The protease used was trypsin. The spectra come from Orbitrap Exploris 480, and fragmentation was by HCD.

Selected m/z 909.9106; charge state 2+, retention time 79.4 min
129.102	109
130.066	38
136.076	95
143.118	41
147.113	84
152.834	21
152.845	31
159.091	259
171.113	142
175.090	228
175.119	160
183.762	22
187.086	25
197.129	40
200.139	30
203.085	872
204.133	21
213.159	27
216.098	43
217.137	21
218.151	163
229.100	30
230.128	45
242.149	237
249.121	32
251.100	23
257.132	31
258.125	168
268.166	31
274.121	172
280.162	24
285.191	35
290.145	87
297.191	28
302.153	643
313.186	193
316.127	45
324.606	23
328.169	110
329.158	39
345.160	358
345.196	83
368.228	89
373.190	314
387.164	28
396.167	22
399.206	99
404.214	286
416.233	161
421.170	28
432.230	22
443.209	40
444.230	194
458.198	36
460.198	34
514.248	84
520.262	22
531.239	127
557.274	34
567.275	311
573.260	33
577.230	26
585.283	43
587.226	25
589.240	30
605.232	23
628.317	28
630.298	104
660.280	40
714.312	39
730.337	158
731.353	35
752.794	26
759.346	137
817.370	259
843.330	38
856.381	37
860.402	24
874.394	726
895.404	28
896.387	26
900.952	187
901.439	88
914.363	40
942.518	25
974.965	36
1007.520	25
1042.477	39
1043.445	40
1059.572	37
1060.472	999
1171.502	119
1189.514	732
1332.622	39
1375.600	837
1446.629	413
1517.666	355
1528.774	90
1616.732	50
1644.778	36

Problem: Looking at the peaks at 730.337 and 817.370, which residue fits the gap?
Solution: Peak-to-peak difference 87.033; matches serine (S), residue mass 87.032.

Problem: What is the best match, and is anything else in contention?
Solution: MAVAAWEWGSYYGEAK - 0.99

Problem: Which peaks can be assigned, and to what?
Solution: y9 1060.47; b2 203.09; y11 1375.60; y10 1189.51; y8 874.39; b3 302.15; y12 1446.63; y13 1517.67; b4 373.19; y5 567.28; y4 404.21; imm W 159.09; y7 817.37; internal AVA 242.15; a2 175.09; b5 444.23; internal AVAA 313.19; internal AW 258.13; y2 218.15; a5 416.23; y6 730.34; internal AV 171.11; b7 759.35; y10-H2O 1171.50; y1-H2O 129.10; b6 630.30; imm Y 136.08; y1 147.11; a4 345.20; y14 1616.73; internal WE 316.13; internal AW-CO 230.13; internal AV-CO 143.12; y9-NH3 1043.45; internal AAW 329.16; y8-H2O 856.38; a7 731.35; y2-H2O 200.14; internal AWE 387.16; internal YGEA 421.17; internal SY 251.10